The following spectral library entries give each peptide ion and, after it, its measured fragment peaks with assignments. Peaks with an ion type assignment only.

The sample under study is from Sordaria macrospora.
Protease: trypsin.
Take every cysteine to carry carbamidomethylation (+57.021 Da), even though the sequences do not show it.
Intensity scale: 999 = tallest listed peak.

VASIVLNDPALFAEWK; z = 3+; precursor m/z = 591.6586
129.102;100 [y1-H2O]
130.086;87 [y1-NH3]
141.102;144 [internal PA-CO]
143.118;309 [a2]
147.113;104 [y1]
159.091;213 [imm. W]
169.097;248 [internal PA]
171.113;306 [b2]
173.129;161 [internal SI-CO]
185.164;170 [internal IV-CO]
201.123;205 [internal SI]
213.160;154 [internal IV]
219.112;79 [internal FA]
228.134;73 [internal LN]
230.076;161 [internal ND]
233.164;89 [internal LF-CO]
240.134;194 [b3-H2O]
254.149;99 [internal ASI-H2O]
258.144;122 [b3]
261.159;42 [internal LF]
272.161;83 [internal ASI]
282.181;163 [internal PAL]
284.123;81 [internal DPA]
300.193;154 [internal SIV]
315.181;38 [y2-H2O]
316.165;46 [y2-NH3]
332.196;54 [internal ALF]
333.192;599 [y2]
343.161;188 [internal LND]
343.234;148 [a4]
348.155;194 [internal FAE]
353.219;241 [b4-H2O]
371.228;308 [b4]
442.230;137 [internal VLND]
442.300;98 [a5]
444.221;139 [y3-H2O]
452.287;113 [b5-H2O]
462.234;135 [y3]
470.300;187 [b5]
481.259;148 [y8 2+]
533.275;477 [y4]
565.370;66 [b6-H2O]
629.326;161 [internal PALFAE]
680.340;999 [y5]
793.425;759 [y6]
812.452;204 [b8]
864.463;442 [y7]
961.513;854 [y8]
980.533;49 [b10]
1190.573;161 [y10]
1303.669;55 [y11]
Probability correct: 0.99

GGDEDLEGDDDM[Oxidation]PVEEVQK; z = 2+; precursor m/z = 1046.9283
147.113;129 [y1]
201.123;78 [internal DL-CO]
228.134;58 [internal VQ]
229.118;65 [internal DL]
230.077;210 [b3]
243.134;62 [internal LE]
245.076;213 [internal DE]
257.160;124 [y2-H2O]
258.144;199 [y2-NH3]
275.171;206 [y2]
340.150;69 [internal EDL-H2O]
341.108;130 [b4-H2O]
358.161;101 [internal EDL]
359.119;85 [b4]
360.102;166 [internal DED]
374.240;259 [y3]
417.126;68 [internal GDED]
455.214;169 [internal PVEE]
456.135;303 [b5-H2O]
474.145;274 [b5]
503.282;370 [y4]
554.282;102 [internal PVEEV]
559.235;99 [a6]
569.220;133 [b6-H2O]
587.230;288 [b6]
614.310;95 [y5-H2O]
632.323;476 [y5]
698.264;111 [b7-H2O]
716.271;193 [b7]
828.445;999 [y7]
975.482;201 [y8]
1205.526;94 [y10]
1313.581;483 [y12-CH4SO]
1320.563;65 [y11]
1377.587;701 [y12]
1506.628;271 [y13]
Probability correct: 0.99

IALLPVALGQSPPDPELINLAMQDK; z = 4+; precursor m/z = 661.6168
185.092;67 [internal SP]
185.129;500 [b2]
197.128;62 [internal PV]
199.180;126 [internal LL-CO]
200.139;92 [internal IN-CO]
227.102;265 [internal PE]
227.177;44 [internal LL]
228.134;165 [internal IN]
244.090;58 [internal QD]
262.140;213 [y2]
268.166;163 [internal PVA]
298.212;881 [b3]
299.171;82 [internal LGQ]
310.140;490 [internal PPD]
340.187;124 [internal PEL]
372.189;52 [y3-H2O]
373.172;184 [y3-NH3]
381.248;244 [internal LPVA]
383.300;183 [a4]
390.196;181 [y3]
397.171;46 [internal SPPD]
411.296;118 [b4]
521.238;442 [y4]
536.233;248 [internal PPDPE]
566.330;128 [internal PVALGQ]
592.276;840 [y5]
607.419;145 [b6]
636.340;72 [y11 2+]
649.316;164 [internal PPDPEL]
678.456;543 [b7]
705.359;371 [y6]
791.541;62 [b8]
802.372;81 [y7-NH3]
819.402;999 [y7]
932.478;338 [y8]
1045.568;223 [y9]
1483.753;74 [y13]
1580.799;715 [y14]
Probability correct: 0.99